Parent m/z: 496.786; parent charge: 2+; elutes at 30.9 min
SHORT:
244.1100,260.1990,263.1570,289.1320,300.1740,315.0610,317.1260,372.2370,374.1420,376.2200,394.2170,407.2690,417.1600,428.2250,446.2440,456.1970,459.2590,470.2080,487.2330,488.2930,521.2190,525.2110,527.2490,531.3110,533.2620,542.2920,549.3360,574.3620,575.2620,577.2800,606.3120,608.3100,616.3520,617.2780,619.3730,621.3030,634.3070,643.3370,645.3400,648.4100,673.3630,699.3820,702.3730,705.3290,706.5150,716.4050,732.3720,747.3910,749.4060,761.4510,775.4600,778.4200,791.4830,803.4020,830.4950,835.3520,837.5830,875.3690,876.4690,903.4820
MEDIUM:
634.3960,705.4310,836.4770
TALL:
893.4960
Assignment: VGMANLFIK
Chance of being right: 99%
Chemical formula: C46H77N11O11S; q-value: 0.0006; Order taken from the database: N5-L6, I8-K9
Marked peaks:
260.1990 → y2
407.2690 → y3
446.2440 → internal ANLF
456.1970 → b5-NH3
488.2930 → internal NLFI
634.3960 → y5
705.4310 → y6
836.4770 → y7
876.4690 → y8-NH3
893.4960 → y8

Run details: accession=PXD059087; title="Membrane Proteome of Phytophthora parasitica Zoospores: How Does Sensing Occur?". The biological source of the sample is Phytophthora nicotianae. Sample conditions: material: zoospore flagella membrane fraction; time: zoospore stage; medium: V8 liquid medium, then 2% water agar for 7 days, zoospores released in water; extract: membrane-enriched (Mem-PER), SDS-PAGE gel band in-gel tryptic digest. Proteins were digested with trypsin. MS/MS acquired on timsTOF Pro.